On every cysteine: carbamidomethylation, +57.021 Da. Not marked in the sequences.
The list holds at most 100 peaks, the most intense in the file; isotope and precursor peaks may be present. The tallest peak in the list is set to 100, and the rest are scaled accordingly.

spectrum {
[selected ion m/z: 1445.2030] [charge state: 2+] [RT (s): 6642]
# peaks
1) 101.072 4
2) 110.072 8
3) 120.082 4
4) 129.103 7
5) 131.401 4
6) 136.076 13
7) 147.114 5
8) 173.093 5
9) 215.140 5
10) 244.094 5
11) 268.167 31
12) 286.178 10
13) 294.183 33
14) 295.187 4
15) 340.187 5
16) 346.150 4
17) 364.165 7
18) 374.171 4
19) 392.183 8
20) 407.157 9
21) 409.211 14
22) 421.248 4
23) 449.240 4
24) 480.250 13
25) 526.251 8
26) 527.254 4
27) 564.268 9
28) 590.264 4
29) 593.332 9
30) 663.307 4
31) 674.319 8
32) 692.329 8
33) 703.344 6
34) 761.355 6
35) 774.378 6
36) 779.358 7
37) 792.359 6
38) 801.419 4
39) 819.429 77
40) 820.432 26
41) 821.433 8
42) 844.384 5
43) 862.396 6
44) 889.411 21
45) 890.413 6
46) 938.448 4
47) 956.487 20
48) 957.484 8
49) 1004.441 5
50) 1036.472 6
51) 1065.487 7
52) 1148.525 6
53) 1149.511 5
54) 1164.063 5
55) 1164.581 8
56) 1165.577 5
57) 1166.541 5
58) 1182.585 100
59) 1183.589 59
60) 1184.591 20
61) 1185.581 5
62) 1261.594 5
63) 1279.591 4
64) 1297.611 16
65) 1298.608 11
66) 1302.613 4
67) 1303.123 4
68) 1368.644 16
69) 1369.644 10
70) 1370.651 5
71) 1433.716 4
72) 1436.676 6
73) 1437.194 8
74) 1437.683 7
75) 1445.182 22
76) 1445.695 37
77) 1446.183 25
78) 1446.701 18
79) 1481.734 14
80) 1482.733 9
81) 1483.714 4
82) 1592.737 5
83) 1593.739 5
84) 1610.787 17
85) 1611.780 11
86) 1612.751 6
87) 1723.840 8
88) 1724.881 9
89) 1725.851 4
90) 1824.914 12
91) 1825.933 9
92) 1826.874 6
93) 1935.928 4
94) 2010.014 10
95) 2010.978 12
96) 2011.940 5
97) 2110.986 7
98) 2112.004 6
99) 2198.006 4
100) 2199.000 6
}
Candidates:
#1 ATIYDQSTGQTIELADPEHPELADFK, 0.99
Formula: C127H193N31O46
Precursor mass error: +6.9 ppm
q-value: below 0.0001
Protein's organism: Candida albicans
Order taken from the database: A1-T2, G9-Q10, P17-E18, P20-E21
Fragment assignments: y10 1182.59; y7 819.43; y10 isotope 1183.59; y2 294.18; b3-18 268.17; y7 isotope 820.43; y10 2nd isotope 1184.59; y8 956.49; y14 1610.79; y11 1297.61; y12 1368.64; y13 1481.73; y3 409.21; y4 480.25; Y immonium 136.08; y16 1824.91; y11 isotope 1298.61; y14 isotope 1611.78; y18 2010.01; b3 286.18; y12 isotope 1369.64; b5 564.27; internal-YDQ 407.16; y13 isotope 1482.73; y5 593.33; internal-PELAD 526.25; b6-18 674.32; H immonium 110.07; b6 692.33; y15 1723.84; y10-18 1164.58; y3-17 392.18; y8 isotope 957.48; y7 2nd isotope 821.43; b7 779.36; b10 1065.49; internal-PEH 364.17; y1-18 129.10; b11-18 1148.53; b8-18 862.40; internal-PEHPEL 703.34; b7-18 761.36; precursor-17^2+ 1436.68; b11-17 1149.51; y12 2nd isotope 1370.65; b2 173.09; internal-DQ 244.09; y1 147.11; b12-18 1261.59; y10-18 isotope 1165.58; internal-PEL 340.19; internal-TI 215.14; b11 1166.54; y2 isotope 295.19; y23^2+ isotope 1303.12; Q immonium 101.07; F immonium 120.08; y17-17 1935.93; y7-18 801.42; internal-PEH-18 346.15; b4 449.24; internal-QSTG 374.17; a4 421.25; internal-PELAD isotope 527.25; y23^2+ 1302.61; y11-18 1279.59

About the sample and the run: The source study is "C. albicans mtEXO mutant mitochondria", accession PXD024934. The analysed material came from Candida albicans. The sample was digested using trypsin. Instrument used: LTQ Orbitrap Elite. Fragmentation used: HCD.